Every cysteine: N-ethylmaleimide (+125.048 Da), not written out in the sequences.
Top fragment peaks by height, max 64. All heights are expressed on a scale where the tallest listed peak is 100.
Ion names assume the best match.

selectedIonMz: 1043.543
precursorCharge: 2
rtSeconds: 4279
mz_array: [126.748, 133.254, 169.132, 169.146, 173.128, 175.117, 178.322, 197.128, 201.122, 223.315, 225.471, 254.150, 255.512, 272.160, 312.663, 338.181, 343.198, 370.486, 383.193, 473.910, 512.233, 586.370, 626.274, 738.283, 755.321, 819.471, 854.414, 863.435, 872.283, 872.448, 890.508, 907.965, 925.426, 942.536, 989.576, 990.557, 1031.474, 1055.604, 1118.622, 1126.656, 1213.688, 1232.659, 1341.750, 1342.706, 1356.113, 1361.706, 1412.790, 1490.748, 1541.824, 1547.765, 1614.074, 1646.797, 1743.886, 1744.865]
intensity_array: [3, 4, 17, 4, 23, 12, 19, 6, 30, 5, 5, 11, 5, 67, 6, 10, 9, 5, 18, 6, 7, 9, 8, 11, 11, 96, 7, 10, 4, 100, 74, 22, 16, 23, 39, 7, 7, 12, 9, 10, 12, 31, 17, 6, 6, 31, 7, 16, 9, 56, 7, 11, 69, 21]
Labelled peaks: y1 +R at 175.117, y2 +Y at 338.181, y7 at 819.471, y8 +A at 890.508, y9 +V at 989.576, y10 +E at 1118.622, y11 +N at 1232.659, y12 +E at 1361.706, y13 +E at 1490.748, y14 +G at 1547.765, y16 +PV at 1743.886, y16²⁺ at 872.448, y17²⁺ +A at 907.965, b2 +SL at 201.122, b3 +A at 272.160, b4 +A at 343.198, b9 at 854.414, y16-H2O²⁺ at 863.435, b3-H2O at 254.150, a2 at 173.128, int. PV-CO at 169.132, int. PV at 197.128, int. PVGE at 383.193, int. PVGEE at 512.233, int. PVGEEN at 626.274
ID: SLAAPVGEENEVAPSLALYR
Estimated probability: 0.99
Close rivals: -
PTMs: none
Calculated monoisotopic mass: 2085.0742 Da
Explained intensity: 74%
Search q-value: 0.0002
Neutral mass: 2085.071 Da
Cleavage: one end was not made by the enzyme

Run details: The study covers Yarrowia lipolytica and Rhodotorula toruloides. Proteins were subjected to digestion with trypsin. Peptide fragmentation: HCD.